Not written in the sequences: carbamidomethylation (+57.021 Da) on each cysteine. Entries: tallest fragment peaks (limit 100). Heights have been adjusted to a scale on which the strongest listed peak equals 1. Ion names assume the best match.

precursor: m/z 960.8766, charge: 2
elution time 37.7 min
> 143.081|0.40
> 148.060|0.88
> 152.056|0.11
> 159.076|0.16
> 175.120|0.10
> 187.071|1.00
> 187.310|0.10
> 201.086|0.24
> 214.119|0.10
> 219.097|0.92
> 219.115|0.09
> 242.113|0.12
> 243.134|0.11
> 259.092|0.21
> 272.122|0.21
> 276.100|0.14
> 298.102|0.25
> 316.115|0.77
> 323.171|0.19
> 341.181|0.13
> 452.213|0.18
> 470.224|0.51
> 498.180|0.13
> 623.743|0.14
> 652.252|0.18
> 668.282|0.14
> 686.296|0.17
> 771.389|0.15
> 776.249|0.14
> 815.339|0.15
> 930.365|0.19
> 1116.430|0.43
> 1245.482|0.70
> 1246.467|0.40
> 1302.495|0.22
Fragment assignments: 148.060 [y1 +E], 219.097 [y2 +A], 242.113 [b3 +GPS], 341.181 [b4 +V], 470.224 [b5 +E], 686.296 [b7 +SE], 815.339 [b8 +E], 930.365 [b9 +D], 1116.430 [b11 +DA], 1245.482 [b12 +E], 1302.495 [b13 +G], 201.086 [y2-H2O], 272.122 [y3-H2O], 323.171 [b4-H2O], 452.213 [b5-H2O], 668.282 [b7-H2O], 214.119 [a3], 143.081 [int(AA)], 159.076 [int(DA-CO)], 187.071 [int(DA)], 259.092 [int(EE)], 298.102 [int(DAE-H2O)], 316.115 [int(DAE)]
Plausible peptides:
  GPSVESEEDDAEGEEAAAE (confidence 99%)
Calculated monoisotopic mass: 1919.7392 Da; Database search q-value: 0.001; Precursor neutral mass: 1919.739 Da; Order taken from the database: G1-S3, S6-E7, D10-A11, E14-A17

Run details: The proteins were cleaved with trypsin. Instrument | Q Exactive.